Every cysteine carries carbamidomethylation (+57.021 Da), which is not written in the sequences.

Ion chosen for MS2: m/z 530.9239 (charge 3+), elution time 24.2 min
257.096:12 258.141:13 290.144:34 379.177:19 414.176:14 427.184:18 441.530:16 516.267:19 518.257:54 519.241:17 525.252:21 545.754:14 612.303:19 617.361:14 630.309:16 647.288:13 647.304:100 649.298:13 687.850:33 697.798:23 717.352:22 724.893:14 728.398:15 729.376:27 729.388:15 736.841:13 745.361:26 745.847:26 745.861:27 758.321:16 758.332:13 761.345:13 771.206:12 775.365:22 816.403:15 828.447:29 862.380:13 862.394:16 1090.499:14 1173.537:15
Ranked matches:
1. TDGKVEVSQEDIDR 99%
Mods: none
Formula: C64H107N19O28
Calculated mass: 1589.7533 Da
Precursor mass error: -2.1 ppm
Backbone bonds with an ion: 9 of 13
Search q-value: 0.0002
Protein match: Iron-sulfur cluster carrier protein (NEF87_003277, A0ABY6HVV8)
Neutral mass: 1589.750 Da
Order not shown by the fragments: G3-V5, D11-I12, D13-R14
Labelled peaks:
m/z 647.304: y5
m/z 518.257: y4
m/z 290.144: y2
m/z 687.850: y12^2+
m/z 745.861: y13^2+ 13C
m/z 729.376: b7
m/z 745.361: y13^2+
m/z 775.365: y6
m/z 525.252: p-NH3^3+
m/z 379.177: y6-H2O^2+
m/z 612.303: b6-H2O
m/z 862.394: y7
m/z 630.309: b6
m/z 816.403: b8
m/z 1090.499: y9
m/z 545.754: y9^2+
m/z 758.332: y6-NH3
m/z 736.841: y13-NH3^2+

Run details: The sample is from Candidatus Lokiarchaeum ossiferum. Sample conditions: material: formaldehyde-crosslinked cell lysate; treatment: anti-Lokiactin antibody pull-down; extract: immunoprecipitation, on-bead digest. Digestion protease: trypsin. Data acquired on timsTOF HT.